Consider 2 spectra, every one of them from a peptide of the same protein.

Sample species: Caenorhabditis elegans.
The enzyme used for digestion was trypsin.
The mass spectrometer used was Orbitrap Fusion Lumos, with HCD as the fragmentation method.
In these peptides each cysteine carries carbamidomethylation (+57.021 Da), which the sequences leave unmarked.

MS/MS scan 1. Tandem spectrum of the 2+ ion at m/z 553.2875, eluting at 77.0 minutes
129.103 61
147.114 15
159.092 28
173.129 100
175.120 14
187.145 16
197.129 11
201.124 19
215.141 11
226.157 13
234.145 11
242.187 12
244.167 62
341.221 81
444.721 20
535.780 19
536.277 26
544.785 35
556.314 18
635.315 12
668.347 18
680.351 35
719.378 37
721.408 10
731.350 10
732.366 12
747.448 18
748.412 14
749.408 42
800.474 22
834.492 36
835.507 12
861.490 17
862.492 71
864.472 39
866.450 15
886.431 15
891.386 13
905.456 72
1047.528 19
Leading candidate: TVWYTNPPK - 99%
Identified fragments:
  129.103 y1-H2O
  147.114 y1
  159.092 Imm-W
  173.129 a2
  201.124 b2
  226.157 y2-H2O
  244.167 y2
  341.221 y3
  444.721 y7-NH3²⁺
  544.785 prec-NH3²⁺
  556.314 y5
  719.378 y6
  905.456 y7

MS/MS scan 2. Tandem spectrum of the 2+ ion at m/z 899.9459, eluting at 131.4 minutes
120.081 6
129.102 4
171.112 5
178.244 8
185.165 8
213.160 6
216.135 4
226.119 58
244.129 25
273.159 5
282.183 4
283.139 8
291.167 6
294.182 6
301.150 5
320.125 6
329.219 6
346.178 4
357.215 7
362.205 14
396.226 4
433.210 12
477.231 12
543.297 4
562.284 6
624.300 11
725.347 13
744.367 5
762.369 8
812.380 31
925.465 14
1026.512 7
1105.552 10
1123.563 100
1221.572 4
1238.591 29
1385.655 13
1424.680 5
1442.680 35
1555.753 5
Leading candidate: GSVIGFDPTLSTFDAGSK - 99%
Identified fragments:
  120.081 Imm-F
  129.102 y1-H2O
  171.112 internal-IG
  185.165 internal-VI-CO
  213.160 internal-VI
  216.135 a3
  226.119 b3-H2O
  244.129 b3
  273.159 y3-H2O
  291.167 y3
  320.125 internal-GFD
  329.219 a4
  357.215 b4
  362.205 y4
  396.226 b5-H2O
  433.210 internal-IGFD
  477.231 y5
  543.297 b6-H2O
  562.284 y11²⁺
  624.300 y6
  725.347 y7
  812.380 y8
  925.465 y9
  1026.512 y10
  1105.552 y11-H2O
  1123.563 y11
  1221.572 y12-NH3
  1238.591 y12
  1385.655 y13
  1424.680 y14-H2O
  1442.680 y14
  1555.753 y15

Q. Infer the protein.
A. Xaa-Pro aminopeptidase app-1 (app-1, O44750).

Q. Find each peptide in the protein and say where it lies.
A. GSVIGFDPTLSTFDAGSK (116-133), TVWYTNPPK (428-436).

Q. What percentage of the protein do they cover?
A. That is 27 of 616 residues, so 4%.